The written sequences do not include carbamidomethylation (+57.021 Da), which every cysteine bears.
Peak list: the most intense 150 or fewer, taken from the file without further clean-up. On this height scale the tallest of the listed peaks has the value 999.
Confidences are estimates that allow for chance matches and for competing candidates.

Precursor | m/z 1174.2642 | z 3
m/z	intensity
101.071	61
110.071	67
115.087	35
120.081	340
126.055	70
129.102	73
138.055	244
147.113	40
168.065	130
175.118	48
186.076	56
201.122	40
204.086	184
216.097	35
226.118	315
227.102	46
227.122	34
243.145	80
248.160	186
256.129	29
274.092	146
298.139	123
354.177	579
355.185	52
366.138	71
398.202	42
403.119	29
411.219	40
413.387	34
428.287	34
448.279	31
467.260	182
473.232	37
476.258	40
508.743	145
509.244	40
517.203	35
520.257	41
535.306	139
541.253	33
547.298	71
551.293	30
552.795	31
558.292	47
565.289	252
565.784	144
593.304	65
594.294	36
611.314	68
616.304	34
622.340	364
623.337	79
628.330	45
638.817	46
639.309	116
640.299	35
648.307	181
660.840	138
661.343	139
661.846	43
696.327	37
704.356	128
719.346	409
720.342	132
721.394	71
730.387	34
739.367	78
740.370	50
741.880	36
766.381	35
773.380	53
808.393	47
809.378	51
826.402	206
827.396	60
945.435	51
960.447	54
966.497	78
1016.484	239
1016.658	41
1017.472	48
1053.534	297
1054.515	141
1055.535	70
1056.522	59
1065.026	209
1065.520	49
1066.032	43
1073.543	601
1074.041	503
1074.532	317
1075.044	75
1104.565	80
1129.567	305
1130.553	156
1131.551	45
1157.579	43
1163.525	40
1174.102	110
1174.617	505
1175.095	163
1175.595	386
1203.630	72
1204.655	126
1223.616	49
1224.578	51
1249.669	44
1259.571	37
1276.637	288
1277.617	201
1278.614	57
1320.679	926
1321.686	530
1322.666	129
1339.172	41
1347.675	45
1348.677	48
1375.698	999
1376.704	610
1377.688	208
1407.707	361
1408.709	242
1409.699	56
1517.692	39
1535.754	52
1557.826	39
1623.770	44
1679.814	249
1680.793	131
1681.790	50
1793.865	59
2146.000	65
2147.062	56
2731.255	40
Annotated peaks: 147.11 = y_1, 248.16 = y_2, 448.28 = y_4, 535.31 = y_5, 622.34 = y_6, 721.39 = y_7, 966.50 = y_9, 1053.53 = y_10, 1223.62 = y_12, 1320.68 = y_13, 660.84 = y_13(2+), 1407.71 = y_14, 704.36 = y_14(2+), 1535.75 = y_15, 1679.81 = y_17, 1073.54 = y_21(2+), 520.26 = b_5, 648.31 = b_6, 719.35 = b_7, 945.44 = b_9, 473.23 = b_9(2+), 1016.48 = b_10, 508.74 = b_10(2+), 1129.57 = b_11, 565.29 = b_11(2+), 1276.64 = b_12, 638.82 = b_12(2+), 1375.70 = b_13, 129.10 = y_1-H2O, 1065.03 = y_21-NH3(2+), 201.12 = internal LS, 216.10 = internal SQ, 226.12 = internal PQ, 227.10 = internal PE, 298.14 = internal APE, 354.18 = internal PQQ, 467.26 = internal PQQL, 476.26 = internal PLHQ, 547.30 = internal PLHQA, 558.29 = internal PEALF, 611.31 = internal PQQLGS, 101.07 = imm Q, 110.07 = imm H, 120.08 = imm F, 227.12 = internal PQ 13C, 509.24 = b_10(2+) 13C, 623.34 = y_6 13C, 661.34 = y_13(2+) 13C, 661.85 = y_13(2+) 13C2, 1065.52 = y_21-NH3(2+) 13C, 1074.04 = y_21(2+) 13C, 1321.69 = y_13 13C, 1376.70 = b_13 13C, 1408.71 = y_14 13C
Candidate: GDPLHQAPEALFVPQQLGSQSPGLSNMVSSSITK
P(correct): 99%
Molecular formula: C153H246N42O51S | Precursor error: +1.1 ppm | Intensity explained: 62%

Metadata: Species of origin: Homo sapiens. Sample details: material: ejaculated spermatozoa. The technique used to fragment the peptides was HCD.